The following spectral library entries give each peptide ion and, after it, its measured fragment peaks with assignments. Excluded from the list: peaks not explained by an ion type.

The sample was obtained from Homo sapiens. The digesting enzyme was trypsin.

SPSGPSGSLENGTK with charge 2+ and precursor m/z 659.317
145.061 / 3 (int SG);
147.113 / 15 (y1);
155.081 / 6 (int GP);
157.097 / 63 (a2);
167.081 / 3 (b2-H2O);
185.092 / 49 (b2);
224.103 / 12 (int PSG-H2O);
242.114 / 9 (int PSG);
248.161 / 4 (y2);
254.114 / 19 (b3-H2O);
258.142 / 3 (int GSL);
272.124 / 13 (b3);
299.135 / 3 (int GPSG);
305.183 / 8 (y3);
311.135 / 17 (b4-H2O);
329.146 / 13 (b4);
402.198 / 3 (y4-NH3);
408.189 / 3 (b5-H2O);
419.225 / 17 (y4);
548.265 / 15 (y5);
571.273 / 3 (int PSGSLE);
661.350 / 9 (y6);
748.385 / 14 (y7);
770.369 / 2 (b9);
805.409 / 38 (y8);
874.419 / 7 (y9-H2O);
892.438 / 36 (y9);
899.411 / 5 (b10);
971.477 / 10 (y10-H2O);
989.490 / 100 (y10);
1028.500 / 10 (y11-H2O);
1029.488 / 7 (y11-NH3);
1046.512 / 79 (y11);
1115.536 / 9 (y12-H2O);
1133.544 / 80 (y12);
1212.580 / 7 (y13-H2O);
1230.596 / 43 (y13)
Match confidence: very strong, 99%